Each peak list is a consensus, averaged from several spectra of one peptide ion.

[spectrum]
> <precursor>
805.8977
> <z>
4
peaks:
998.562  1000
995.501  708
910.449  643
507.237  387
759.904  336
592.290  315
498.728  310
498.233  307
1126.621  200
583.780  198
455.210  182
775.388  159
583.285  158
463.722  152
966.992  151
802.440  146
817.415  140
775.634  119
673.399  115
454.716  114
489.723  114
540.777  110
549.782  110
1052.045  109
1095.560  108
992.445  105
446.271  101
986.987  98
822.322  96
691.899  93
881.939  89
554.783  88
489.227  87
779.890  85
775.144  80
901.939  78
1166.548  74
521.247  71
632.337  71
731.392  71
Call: QVM(+57.02)VYTHDSIGLGEDGPTHQPVEQVASLR (80%) or QVMVYTH(+57.02)DSIGLGEDGPTHQPVEQVASLR (10%)
Positional isomers that this scan does not fully resolve.
From protein: Transketolase 1 (tktA, P27302) | Position in protein: 455-483
Explained peaks (top candidate): y9 998.562, y19^2+ 995.501, y17^2+ 910.449, y14^2+ 759.904, b4-NH3 498.233, y10 1126.621, y18^2+ 966.992, y7 802.440, y15^2+ 817.415, y6 673.399, y20^2+ 1052.045, y21^2+ 1095.560, y4 446.271, y19-NH3^2+ 986.987, y16^2+ 881.939, y17-NH3^2+ 901.939, y11^2+ 632.337, y13^2+ 731.392

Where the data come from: Sample source (organism): Escherichia coli. Tandem mass spectra were obtained by HCD.